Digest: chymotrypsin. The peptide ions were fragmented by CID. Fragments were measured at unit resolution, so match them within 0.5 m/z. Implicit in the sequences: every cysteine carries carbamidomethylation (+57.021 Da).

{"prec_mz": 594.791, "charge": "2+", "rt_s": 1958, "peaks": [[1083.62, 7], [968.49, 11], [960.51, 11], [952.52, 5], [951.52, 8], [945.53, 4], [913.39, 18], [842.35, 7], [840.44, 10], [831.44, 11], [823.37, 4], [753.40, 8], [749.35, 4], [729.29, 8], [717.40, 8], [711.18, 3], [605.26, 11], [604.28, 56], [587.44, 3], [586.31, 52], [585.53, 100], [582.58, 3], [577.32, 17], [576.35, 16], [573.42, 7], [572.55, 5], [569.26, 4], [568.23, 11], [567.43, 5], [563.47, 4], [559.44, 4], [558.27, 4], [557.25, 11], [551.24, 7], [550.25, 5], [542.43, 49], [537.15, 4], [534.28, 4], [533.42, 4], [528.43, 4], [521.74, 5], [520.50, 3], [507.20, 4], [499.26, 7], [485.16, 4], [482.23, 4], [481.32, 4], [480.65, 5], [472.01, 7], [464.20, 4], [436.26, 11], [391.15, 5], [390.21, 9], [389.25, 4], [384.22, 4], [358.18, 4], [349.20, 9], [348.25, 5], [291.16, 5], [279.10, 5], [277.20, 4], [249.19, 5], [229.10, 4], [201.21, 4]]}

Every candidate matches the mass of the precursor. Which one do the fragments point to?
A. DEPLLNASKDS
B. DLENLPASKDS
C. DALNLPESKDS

B, i.e. DLENLPASKDS. Matched ions (b and y): 11 for A, 19 for B and 9 for C.

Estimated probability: 0.99
Peak annotations:
y3: 349.20
y4: 436.26
y5: 507.20
y6: 604.28
y7: 717.40
y8: 831.44
y9: 960.51
b2: 229.10
b3: 358.18
b7: 753.40
b8: 840.44
b9: 968.49
b10: 1083.62
b10 2+: 542.43
b5-NH3: 568.23
b8-NH3: 823.37
b9-NH3: 951.52
a2: 201.21
a5: 557.25
prec-H2O 2+: 585.53
b5-NH3 M+1: 569.26
y6 M+1: 605.26
b9-NH3 M+1: 952.52